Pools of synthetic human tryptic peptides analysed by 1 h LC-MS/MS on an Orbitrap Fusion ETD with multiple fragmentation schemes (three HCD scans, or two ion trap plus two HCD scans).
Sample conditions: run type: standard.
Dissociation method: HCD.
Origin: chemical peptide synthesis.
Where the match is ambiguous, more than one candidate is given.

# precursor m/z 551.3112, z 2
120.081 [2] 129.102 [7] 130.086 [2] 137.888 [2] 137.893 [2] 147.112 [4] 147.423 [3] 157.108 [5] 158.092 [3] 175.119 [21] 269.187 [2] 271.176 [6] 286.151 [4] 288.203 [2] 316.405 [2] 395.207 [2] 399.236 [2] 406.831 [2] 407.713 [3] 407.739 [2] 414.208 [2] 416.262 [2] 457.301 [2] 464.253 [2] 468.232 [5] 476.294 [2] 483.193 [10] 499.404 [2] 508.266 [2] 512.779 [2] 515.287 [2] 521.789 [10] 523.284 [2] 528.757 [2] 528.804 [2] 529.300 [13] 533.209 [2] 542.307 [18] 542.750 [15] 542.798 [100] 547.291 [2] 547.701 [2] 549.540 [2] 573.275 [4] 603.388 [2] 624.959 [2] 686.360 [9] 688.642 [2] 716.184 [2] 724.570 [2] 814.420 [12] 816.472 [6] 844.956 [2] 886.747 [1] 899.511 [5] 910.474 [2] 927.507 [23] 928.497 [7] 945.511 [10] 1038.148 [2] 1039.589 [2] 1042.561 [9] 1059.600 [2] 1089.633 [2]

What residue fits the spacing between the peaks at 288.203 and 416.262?
The separation is 128.059, consistent with glutamine (Q) at residue mass 128.059.

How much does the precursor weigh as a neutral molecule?
A neutral mass of 1100.608 Da follows from (m/z − 1.00728) × 2.

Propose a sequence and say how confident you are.
RETWLQLR, 0.99

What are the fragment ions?
175.119 [y1+], 288.203 [y2+], 416.262 [y3+], 816.472 [y6+], 945.511 [y7+], 286.151 [b2+], 573.275 [b4+], 686.360 [b5+], 814.420 [b6+], 407.713 [b6++], 927.507 [b7+], 464.253 [b7++], 157.108 [y1-H2O+], 158.092 [y1-NH3+], 271.176 [y2-NH3+], 399.236 [y3-NH3+], 928.497 [y7-NH3+], 910.474 [b7-NH3+], 899.511 [a7+], 542.307 [precursor-H2O++], 542.798 [precursor-NH3++]

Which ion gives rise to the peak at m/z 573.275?
m/z 573.275 is due to b4+, that is, the first 4 residues (RETW), charge 1+.